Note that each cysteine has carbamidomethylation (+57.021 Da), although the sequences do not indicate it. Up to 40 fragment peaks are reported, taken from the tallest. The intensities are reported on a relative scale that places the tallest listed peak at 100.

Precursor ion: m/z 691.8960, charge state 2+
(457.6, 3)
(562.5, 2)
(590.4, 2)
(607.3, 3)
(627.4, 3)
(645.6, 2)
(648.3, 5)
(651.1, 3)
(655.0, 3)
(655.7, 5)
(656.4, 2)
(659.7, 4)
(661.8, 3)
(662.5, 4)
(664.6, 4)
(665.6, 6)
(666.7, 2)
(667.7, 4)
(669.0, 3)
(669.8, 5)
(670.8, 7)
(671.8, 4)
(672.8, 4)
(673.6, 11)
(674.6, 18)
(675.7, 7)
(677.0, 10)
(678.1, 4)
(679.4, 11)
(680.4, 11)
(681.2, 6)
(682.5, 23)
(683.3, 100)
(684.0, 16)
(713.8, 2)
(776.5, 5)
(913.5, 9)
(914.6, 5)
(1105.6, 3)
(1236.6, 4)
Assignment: ENLLHQFQILK
Confidence in the match: secure, 99%
PTMs: none | Chemical formula: C64H103N17O17 | Calculated mass: 1381.7718 Da | Cleavages seen: 4 of 10 | Protein: Urea amidolyase (DUR1,2, P32528) | Position in protein: 59-69 | Protein's organism: Saccharomyces cerevisiae | Order not shown by the fragments: N2-L4, F7-K11
Interpreted peaks: 590.4: b5-NH3, 607.3: b5, 627.4: y10++, 648.3: y5, 683.3: precursor-H2O++, 776.5: y6, 913.5: y7, 914.6: y7 iso1, 1105.6: b9-H2O

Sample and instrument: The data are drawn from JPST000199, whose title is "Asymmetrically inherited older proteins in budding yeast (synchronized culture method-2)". Sampled organism(s): Saccharomyces cerevisiae. Conditions of this sample: run type: fraction series; material: mother cells; time: one synchronized cell cycle from virgin G1 cells; fraction: 16. Cleavage enzyme: trypsin. Acquisition was done on LTQ Orbitrap. The fragment scans are low resolution (about ±0.5 m/z).